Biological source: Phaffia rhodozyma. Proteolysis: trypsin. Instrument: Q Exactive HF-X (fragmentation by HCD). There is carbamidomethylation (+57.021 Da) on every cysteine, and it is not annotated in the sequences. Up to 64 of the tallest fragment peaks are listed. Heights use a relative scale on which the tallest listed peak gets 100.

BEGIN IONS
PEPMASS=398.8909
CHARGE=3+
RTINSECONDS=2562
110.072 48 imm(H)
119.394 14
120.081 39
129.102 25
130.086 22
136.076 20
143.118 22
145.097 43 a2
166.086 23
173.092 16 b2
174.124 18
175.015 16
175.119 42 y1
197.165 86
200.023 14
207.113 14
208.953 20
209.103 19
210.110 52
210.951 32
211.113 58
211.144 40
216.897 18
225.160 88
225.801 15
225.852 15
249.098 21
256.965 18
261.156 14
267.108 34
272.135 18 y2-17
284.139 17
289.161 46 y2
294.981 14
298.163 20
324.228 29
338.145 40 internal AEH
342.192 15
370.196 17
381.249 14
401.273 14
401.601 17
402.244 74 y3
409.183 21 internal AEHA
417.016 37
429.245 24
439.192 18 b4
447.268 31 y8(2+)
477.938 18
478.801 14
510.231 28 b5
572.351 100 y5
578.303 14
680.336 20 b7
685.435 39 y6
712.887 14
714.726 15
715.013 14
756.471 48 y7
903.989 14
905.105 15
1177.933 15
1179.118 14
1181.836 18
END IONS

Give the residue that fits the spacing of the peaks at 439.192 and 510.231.
Gap 71.039: alanine (A), residue mass 71.037.

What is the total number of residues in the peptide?
Length: 11 residues.

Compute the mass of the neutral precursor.
The value is 1193.651 Da, the product of (m/z − 1.00728) and 3.

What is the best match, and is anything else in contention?
TAEHAIGLLNR [secure, 99%]

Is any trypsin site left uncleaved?
Zero.